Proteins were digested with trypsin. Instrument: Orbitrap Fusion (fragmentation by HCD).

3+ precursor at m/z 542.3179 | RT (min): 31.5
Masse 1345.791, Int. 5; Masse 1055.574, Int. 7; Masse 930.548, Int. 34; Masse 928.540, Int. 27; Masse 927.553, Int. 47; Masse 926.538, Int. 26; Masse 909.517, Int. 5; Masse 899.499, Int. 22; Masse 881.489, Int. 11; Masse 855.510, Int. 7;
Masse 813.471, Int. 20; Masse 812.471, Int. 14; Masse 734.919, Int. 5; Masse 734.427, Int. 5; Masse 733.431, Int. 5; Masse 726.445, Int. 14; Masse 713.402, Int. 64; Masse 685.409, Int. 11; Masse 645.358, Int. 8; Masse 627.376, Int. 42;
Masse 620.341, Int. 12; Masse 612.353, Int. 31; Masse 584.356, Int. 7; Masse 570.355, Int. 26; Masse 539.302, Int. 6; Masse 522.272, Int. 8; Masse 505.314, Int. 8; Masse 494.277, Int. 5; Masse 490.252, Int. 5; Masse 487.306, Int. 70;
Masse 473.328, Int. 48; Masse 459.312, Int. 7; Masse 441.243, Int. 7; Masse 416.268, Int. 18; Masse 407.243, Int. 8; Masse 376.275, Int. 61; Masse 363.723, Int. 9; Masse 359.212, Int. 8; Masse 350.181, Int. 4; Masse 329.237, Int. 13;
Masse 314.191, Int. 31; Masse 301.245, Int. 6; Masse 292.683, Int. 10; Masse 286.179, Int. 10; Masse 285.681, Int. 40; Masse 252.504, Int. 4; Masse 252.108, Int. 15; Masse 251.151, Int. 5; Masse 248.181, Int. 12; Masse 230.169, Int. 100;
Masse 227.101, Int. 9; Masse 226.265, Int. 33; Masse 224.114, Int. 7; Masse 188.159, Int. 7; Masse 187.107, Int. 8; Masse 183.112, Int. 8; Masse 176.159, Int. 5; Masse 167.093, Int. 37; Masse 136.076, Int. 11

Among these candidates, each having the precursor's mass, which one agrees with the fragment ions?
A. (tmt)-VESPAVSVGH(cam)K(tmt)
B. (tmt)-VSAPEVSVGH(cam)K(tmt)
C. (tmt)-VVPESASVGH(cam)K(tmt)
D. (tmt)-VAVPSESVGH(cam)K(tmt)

B

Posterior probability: 0.90
Explained peaks: 376.275 is y1 | 570.355 is y2 | 285.681 is y2^2+ | 627.376 is y3 | 314.191 is y3^2+ | 726.445 is y4 | 363.723 is y4^2+ | 813.471 is y5 | 407.243 is y5^2+ | 329.237 is b1 | 416.268 is b2 | 487.306 is b3 | 584.356 is b4 | 713.402 is b5 | 812.471 is b6 | 899.499 is b7 | 881.489 is b7-18 | 301.245 is a1 | 459.312 is a3 | 685.409 is a5 | 187.107 is internal-VS | 224.114 is internal-GH(cam)-28 | 227.101 is internal-PE | 252.108 is internal-GH(cam) | 230.169 is whole tag